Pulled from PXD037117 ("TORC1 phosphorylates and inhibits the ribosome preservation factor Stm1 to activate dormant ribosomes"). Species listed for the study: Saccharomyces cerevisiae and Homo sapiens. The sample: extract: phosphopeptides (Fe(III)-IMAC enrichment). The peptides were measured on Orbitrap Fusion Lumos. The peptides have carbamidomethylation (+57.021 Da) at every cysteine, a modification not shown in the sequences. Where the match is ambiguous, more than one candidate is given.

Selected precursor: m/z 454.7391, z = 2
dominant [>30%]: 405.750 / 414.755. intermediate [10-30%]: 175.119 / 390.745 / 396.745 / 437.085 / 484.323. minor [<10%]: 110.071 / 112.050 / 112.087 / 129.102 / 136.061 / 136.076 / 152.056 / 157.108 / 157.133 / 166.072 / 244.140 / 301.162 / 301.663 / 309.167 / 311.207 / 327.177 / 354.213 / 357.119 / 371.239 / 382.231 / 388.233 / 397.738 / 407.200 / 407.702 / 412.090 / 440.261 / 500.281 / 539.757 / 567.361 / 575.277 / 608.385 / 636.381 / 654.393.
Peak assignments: 175.119 -> y1, 371.239 -> y3, 484.323 -> y4, 244.140 -> b2, 157.108 -> y1-H2O, 354.213 -> y3-NH3, 567.361 -> y5-H3PO4, 654.393 -> y6-H3PO4, 327.177 -> b3-H3PO4, 440.261 -> b4-H3PO4, 636.381 -> b6-H3PO4, 405.750 -> prec-H3PO4 2+, 112.087 -> Imm-R-NH3
Sequences that fit:
1) RST[Phospho]LPVR, probability 95%
PTMs: phosphorylation on T3